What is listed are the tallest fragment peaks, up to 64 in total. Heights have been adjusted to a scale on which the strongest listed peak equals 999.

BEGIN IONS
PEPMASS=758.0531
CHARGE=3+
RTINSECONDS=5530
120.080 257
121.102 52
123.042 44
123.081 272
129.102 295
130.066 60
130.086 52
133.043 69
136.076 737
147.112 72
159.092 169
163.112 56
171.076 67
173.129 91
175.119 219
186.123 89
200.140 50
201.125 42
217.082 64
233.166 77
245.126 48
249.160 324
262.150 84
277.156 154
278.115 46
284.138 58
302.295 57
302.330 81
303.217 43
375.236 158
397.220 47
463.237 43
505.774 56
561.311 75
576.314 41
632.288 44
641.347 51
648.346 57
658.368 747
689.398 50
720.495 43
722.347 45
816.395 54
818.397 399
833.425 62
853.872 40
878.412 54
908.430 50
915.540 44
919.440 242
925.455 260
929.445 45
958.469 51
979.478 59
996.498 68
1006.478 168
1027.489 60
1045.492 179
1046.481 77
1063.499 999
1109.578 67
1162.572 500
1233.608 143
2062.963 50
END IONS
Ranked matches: {"IYGKWYNLAVGSTC(cam)PWLSR isolated at M+1": "99%"}
Formula: C106H155N27O27S
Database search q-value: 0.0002
Source protein: Protein AMBP (Ambp, Q07456)
Location: 39-57
Peak annotations: 1063.499 [y9] | 658.368 [y5] | 136.076 [imm(Y)] | 1162.572 [y10] | 818.397 [y6] | 249.160 [a2] | 925.455 [b7] | 919.440 [y7] | 175.119 [y1] | 1045.492 [y9-H2O] | 159.092 [imm(W)] | 1006.478 [y8] | 375.236 [y3] | 277.156 [b2] | 1233.608 [y11] | 173.129 [internal-LS-CO] | 186.123 [internal-GK] | 262.150 [y2] | 1046.481 [y9-NH3] | 561.311 [y4] | 133.043 [imm(C(cam))] | 996.498 [b17-H2O²⁺] | 1109.578 [b9] | 284.138 [internal-PW] | 648.346 [b5] | 641.347 [y5-NH3] | 908.430 [b7-NH3] | 245.126 [y2-NH3] | 397.220 [internal-PWL] | 278.115 [internal-YN] | 722.347 [y13-NH3²⁺] | 463.237 [b7²⁺] | 201.125 [internal-LS]

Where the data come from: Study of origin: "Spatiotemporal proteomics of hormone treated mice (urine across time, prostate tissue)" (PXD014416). Organism: Mus musculus. Conditions of this sample: material: urine; treatment: untreated (before hormone pellet); time: 0 weeks. Proteolysis: trypsin. Spectra from Q Exactive, fragmentation method HCD.